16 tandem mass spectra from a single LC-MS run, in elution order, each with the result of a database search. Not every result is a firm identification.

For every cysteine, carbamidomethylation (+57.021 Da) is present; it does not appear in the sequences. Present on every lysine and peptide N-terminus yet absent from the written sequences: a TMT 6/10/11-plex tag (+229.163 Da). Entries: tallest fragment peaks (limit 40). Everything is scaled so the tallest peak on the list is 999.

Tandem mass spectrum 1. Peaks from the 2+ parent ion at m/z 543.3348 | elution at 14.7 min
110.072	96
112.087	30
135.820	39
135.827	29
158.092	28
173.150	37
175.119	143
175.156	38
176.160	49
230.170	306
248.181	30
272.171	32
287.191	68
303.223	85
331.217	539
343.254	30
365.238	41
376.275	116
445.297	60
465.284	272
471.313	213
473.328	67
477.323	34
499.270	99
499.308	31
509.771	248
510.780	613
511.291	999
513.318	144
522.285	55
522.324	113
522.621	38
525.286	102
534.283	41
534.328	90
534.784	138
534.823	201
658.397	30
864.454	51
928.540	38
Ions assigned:
imm R-NH3: 112.09
y1-NH3: 158.09
y1: 175.12
intact tag: 230.17
y2: 272.17
b1: 343.25
prec-H2O²⁺: 534.33
prec-NH3²⁺: 534.82
b4: 658.40
Putative IDs:
1. ISVERPR - 90%
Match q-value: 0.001

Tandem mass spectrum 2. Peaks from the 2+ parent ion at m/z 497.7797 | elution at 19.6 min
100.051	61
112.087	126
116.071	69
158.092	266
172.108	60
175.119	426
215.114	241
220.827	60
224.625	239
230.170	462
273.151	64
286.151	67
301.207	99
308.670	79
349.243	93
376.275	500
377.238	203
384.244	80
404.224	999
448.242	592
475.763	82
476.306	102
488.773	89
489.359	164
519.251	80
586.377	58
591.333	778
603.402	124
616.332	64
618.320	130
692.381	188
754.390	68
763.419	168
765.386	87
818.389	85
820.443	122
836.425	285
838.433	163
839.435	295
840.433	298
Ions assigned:
imm R-NH3: 112.09
y1-NH3: 158.09
y1: 175.12
y2-NH3: 215.11
intact tag: 230.17
y3-NH3: 286.15
a1: 349.24
b1: 377.24
y4: 404.22
b2: 476.31
prec-H2O²⁺: 488.77
y5: 519.25
b3: 591.33
y6: 618.32
b4: 692.38
b5: 763.42
b6: 820.44
Putative IDs:
1. FVDTAGR - 99%
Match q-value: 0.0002

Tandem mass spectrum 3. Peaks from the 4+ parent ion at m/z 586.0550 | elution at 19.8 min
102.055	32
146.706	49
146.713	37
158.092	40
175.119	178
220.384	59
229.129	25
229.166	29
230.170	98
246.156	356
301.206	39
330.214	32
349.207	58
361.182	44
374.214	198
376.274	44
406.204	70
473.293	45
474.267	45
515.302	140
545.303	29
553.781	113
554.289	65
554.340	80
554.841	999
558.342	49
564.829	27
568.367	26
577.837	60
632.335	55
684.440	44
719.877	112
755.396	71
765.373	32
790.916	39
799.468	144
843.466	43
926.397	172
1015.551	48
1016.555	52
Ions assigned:
imm E: 102.06
y1-NH3: 158.09
y1: 175.12
intact tag: 230.17
y3: 361.18
b3: 473.29
y4: 474.27
y5: 545.30
y6: 632.34
b12²⁺: 719.88
b13²⁺: 755.40
b14²⁺: 790.92
Putative IDs:
1. TAAPRPQAEGTEAAESAIGER - 90%
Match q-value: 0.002

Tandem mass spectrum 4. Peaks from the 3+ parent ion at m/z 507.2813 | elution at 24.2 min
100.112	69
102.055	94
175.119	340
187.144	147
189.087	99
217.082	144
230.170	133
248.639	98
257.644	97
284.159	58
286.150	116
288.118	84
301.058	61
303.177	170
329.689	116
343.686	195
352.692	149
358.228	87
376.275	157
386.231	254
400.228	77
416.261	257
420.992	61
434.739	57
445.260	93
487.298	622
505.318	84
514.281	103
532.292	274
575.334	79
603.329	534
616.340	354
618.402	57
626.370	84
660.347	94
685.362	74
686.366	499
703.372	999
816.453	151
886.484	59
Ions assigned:
imm E: 102.06
y1: 175.12
SE-CO internal: 189.09
SE internal: 217.08
intact tag: 230.17
y2-NH3: 286.15
SEA internal: 288.12
y2: 303.18
b1: 358.23
y3: 416.26
b2: 445.26
y4: 487.30
b3-H2O: 514.28
b3: 532.29
a4: 575.33
b4: 603.33
y5: 616.34
y6-H2O: 685.36
b5-H2O: 686.37
y6: 703.37
y7: 816.45
b7-H2O: 886.48
Putative IDs:
1. QSSATLSEALQR - 99%
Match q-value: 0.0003

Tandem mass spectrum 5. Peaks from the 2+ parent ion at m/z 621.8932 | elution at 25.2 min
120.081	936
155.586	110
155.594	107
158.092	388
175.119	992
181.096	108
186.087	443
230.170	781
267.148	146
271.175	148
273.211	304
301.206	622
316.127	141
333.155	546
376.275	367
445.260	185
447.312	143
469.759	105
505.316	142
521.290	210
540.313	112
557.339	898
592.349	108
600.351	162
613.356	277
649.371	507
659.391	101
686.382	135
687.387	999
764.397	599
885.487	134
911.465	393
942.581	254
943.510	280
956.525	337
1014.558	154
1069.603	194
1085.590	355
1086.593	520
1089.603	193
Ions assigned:
intact tag: 230.17
a1: 273.21
b1: 301.21
y1: 376.28
y2: 447.31
y7: 942.58
Putative IDs:
1. APAEVVAK - 90%
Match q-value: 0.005
Probable co-eluting peptide: AGSLEPTAIR, 2+, precursor 622.36. Ions: y1 175.12, b3 445.26, y5 557.34, y6 686.38, b5 687.39, b7 885.49, b8 956.53, b9 1069.60

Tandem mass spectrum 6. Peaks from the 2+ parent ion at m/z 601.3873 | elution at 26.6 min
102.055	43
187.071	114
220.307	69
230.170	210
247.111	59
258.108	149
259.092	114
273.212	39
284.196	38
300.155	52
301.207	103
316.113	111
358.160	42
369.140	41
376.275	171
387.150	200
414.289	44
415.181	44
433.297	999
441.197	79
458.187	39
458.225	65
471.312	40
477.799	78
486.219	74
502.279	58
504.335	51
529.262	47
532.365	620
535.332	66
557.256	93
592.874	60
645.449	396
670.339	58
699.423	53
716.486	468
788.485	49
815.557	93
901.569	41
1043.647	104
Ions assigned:
intact tag: 230.17
a1: 273.21
b1: 301.21
y1: 376.28
b2: 414.29
b3: 471.31
y2: 504.34
prec-NH3²⁺: 592.87
y5: 788.49
y6: 901.57
Putative IDs:
1. ALGNIQK - 90%
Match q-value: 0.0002

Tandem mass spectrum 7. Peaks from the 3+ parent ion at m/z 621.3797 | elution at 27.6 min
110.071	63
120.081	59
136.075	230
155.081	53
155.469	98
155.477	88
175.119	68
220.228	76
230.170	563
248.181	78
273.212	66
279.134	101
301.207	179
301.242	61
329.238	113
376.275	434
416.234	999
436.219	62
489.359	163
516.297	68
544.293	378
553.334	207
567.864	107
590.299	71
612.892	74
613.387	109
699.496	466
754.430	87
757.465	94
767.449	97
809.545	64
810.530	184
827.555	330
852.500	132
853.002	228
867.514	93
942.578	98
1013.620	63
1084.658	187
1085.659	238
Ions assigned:
intact tag: 230.17
a1: 301.24
b1: 329.24
y1: 376.28
y5²⁺: 553.33
b7-H2O²⁺: 613.39
b5: 757.47
y9²⁺: 767.45
Putative IDs:
1. VLTVDKENEK - 90%
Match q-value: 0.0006

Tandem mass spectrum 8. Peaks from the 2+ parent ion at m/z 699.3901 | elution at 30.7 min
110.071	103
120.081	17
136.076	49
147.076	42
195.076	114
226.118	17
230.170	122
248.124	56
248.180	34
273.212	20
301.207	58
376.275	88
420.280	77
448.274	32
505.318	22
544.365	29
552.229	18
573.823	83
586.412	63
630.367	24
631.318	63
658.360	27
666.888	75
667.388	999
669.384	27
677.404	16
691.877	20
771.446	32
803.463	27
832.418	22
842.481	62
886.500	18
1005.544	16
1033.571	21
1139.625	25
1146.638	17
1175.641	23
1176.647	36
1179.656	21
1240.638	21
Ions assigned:
imm F: 120.08
intact tag: 230.17
a1: 273.21
b1: 301.21
y1: 376.28
a2: 420.28
b2: 448.27
y3: 586.41
prec-CH4SO²⁺: 667.39
y5: 803.46
y6-CH4SO: 886.50
y7-CH4SO: 1033.57
Putative IDs:
1. AFM(ox)GCPLK - 90%
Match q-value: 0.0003

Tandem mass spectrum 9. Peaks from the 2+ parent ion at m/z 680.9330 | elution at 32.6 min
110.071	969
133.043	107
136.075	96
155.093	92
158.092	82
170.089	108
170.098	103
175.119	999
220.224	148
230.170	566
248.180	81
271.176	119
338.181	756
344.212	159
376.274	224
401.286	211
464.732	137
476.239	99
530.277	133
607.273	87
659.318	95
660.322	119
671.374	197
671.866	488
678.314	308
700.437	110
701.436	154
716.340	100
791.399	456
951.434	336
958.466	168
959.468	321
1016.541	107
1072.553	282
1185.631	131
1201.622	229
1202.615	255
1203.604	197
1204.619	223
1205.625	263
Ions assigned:
intact tag: 230.17
y1: 376.27
Putative IDs:
1. GVGQTISLK - 60%
2. other - 40%
Probable co-eluting peptide: NGEEGLELIR, 2+, precursor 679.88. Ions: y1 175.12, y3 401.29, b3 530.28, b4 659.32, y6 700.44, b5 716.34, b7 958.47

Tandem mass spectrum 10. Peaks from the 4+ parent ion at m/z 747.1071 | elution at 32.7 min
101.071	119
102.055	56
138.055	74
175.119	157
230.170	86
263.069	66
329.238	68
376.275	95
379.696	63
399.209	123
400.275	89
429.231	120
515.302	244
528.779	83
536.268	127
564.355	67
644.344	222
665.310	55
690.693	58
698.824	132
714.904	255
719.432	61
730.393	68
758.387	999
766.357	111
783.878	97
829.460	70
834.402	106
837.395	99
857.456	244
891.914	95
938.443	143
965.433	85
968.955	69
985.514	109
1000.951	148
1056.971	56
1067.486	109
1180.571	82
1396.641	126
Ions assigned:
imm Q: 101.07
imm E: 102.06
y1: 175.12
intact tag: 230.17
M(ox)D internal: 263.07
b1: 329.24
y3: 399.21
b2: 400.28
VSEL internal: 429.23
b3: 515.30
y4: 536.27
b4: 644.34
y5: 665.31
y12²⁺: 698.82
a5: 730.39
b5: 758.39
y6: 766.36
y14²⁺: 783.88
a6: 829.46
y15²⁺: 834.40
y7: 837.40
b6: 857.46
y16²⁺: 891.91
y8: 938.44
y17²⁺: 965.43
y18-CH4SO²⁺: 968.96
b7: 985.51
y18²⁺: 1000.95
y9: 1067.49
y10: 1180.57
y12: 1396.64
Putative IDs:
1. VADENVQAM(ox)DTAVSELETATEHSHR - 99%
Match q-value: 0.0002

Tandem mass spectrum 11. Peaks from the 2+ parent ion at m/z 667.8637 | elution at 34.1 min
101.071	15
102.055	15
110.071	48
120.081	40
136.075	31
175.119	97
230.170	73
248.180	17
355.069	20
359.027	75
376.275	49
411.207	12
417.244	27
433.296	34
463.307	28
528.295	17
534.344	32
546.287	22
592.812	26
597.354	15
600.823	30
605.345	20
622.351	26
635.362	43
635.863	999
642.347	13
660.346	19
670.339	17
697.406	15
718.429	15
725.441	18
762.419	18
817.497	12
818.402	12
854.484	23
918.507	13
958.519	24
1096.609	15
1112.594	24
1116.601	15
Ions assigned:
imm E: 102.06
y1: 175.12
intact tag: 230.17
y3: 417.24
y4: 546.29
prec-CH4SO²⁺: 635.86
b5-CH4SO: 725.44
b6-CH4SO: 854.48
y8: 958.52
b8-CH4SO: 1096.61
Putative IDs:
1. M(ox)ALVEELER - 90%
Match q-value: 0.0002

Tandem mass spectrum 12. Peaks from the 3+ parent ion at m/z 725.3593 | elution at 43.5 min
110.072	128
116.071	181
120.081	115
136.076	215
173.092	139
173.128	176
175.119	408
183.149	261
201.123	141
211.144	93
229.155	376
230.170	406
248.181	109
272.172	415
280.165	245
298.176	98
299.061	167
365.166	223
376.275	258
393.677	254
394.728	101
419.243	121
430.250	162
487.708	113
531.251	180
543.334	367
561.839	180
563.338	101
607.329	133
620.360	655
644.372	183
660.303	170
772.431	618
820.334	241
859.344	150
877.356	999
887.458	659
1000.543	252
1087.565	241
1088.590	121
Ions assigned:
y1: 175.12
intact tag: 230.17
PLS-H2O internal: 280.17
PLS internal: 298.18
y5: 644.37
b4: 660.30
y7: 772.43
b5: 820.33
b6-H2O: 859.34
b6: 877.36
y8: 887.46
y9: 1000.54
y10: 1087.57
Putative IDs:
1. EGDECGPLSLDGAINLER - 99%
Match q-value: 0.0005

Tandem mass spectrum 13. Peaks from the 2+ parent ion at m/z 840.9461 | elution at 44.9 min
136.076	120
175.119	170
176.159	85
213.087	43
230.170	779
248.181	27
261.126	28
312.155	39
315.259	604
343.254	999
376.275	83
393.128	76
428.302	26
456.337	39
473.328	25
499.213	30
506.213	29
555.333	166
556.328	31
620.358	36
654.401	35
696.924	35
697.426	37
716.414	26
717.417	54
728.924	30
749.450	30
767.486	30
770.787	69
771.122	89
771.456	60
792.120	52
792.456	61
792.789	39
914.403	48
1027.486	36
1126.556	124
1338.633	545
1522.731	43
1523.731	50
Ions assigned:
imm Y: 136.08
y1: 175.12
PD internal: 213.09
intact tag: 230.17
PDV internal: 312.16
a1: 315.26
b1: 343.25
b3: 555.33
b4: 654.40
b5: 767.49
y7: 914.40
y8: 1027.49
y9: 1126.56
y11: 1338.63
Putative IDs:
1. IPDVITSMQYER - 90%
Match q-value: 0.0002

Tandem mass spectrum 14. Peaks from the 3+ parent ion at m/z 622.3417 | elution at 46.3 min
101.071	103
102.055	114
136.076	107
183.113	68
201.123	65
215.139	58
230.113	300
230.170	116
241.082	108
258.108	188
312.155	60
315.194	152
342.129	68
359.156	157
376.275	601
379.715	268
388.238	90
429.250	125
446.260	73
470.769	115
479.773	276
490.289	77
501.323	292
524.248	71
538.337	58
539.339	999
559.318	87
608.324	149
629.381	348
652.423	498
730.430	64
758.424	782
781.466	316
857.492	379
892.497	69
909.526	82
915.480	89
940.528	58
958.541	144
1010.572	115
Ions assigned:
intact tag: 230.17
b2: 490.29
y4: 524.25
y5-CH4SO: 559.32
b7: 915.48
b8-H2O: 1010.57
Putative IDs:
1. M(ox)LPGVDGLTIVTTM(ox)R - 60%
2. other - 40%
Probable co-eluting peptide: SALQEVTQELYK, 3+, precursor 623.03. Ions: y1 376.28, b2 388.24, b3 501.32, y2 539.34, b4 629.38, y3 652.42, b5 758.42, y4 781.47, b6 857.49, y5 909.53, b7 958.54

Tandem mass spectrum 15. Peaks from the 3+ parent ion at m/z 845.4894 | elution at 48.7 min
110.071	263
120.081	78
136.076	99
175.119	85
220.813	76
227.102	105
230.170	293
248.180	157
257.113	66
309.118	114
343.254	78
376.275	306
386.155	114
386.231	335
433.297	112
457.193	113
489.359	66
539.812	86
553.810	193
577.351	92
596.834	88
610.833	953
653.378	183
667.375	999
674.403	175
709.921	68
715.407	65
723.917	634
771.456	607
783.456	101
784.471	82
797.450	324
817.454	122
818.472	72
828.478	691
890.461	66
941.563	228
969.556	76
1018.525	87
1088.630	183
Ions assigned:
imm H: 110.07
imm F: 120.08
intact tag: 230.17
y1: 376.28
y6²⁺: 386.23
y2: 433.30
b10²⁺: 553.81
y4: 577.35
b11²⁺: 610.83
b12²⁺: 667.38
y5: 674.40
b13-NH3²⁺: 715.41
b13²⁺: 723.92
y6: 771.46
y13²⁺: 783.46
b6: 784.47
b14²⁺: 797.45
y7: 828.48
y8: 941.56
b9: 969.56
y9: 1088.63
Putative IDs:
1. AVEIAAAGGHNLLFLGPPGSGK - 99%
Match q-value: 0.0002

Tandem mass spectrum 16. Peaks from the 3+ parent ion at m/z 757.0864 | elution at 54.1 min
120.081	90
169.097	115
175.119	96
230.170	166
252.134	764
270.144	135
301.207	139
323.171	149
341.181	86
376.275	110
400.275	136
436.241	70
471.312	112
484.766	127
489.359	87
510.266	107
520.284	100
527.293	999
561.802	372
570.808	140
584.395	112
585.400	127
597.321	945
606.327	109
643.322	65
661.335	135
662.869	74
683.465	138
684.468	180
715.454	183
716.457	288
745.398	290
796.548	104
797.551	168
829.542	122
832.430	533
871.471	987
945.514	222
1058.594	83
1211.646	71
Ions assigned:
imm F: 120.08
PA internal: 169.10
y1: 175.12
intact tag: 230.17
PAT-H2O internal: 252.13
PAT internal: 270.14
PATA internal: 341.18
y5-NH3: 510.27
y5: 527.29
b4-H2O: 643.32
b4: 661.34
y7: 745.40
y8: 832.43
b6: 871.47
y9: 945.51
y10: 1058.59
b10: 1211.65
Putative IDs:
1. QSESPLPATALLSFAPPSAR - 90%
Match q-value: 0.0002
Probable co-eluting peptide: AVALVLPELK, 2+, precursor 756.00. Ions: y1 376.28, b2 400.28, b3 471.31, y2 489.36, b4 584.40, b5 683.47, y4 715.45, b6 796.55

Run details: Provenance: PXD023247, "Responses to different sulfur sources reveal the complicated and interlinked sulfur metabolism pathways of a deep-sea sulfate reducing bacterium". Organism(s): Oceanidesulfovibrio marinus. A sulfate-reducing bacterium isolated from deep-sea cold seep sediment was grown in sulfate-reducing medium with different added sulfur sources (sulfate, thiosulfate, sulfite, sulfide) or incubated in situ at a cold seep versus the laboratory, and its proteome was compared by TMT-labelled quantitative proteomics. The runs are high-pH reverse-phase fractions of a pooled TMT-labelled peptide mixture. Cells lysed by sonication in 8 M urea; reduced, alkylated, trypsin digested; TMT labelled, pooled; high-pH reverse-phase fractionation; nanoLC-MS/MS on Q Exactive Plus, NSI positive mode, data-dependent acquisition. Sample details: run type: fraction series; strain: CS1; material: cells. Digestion enzyme: trypsin. Spectra were recorded on Q Exactive Plus using HCD fragmentation.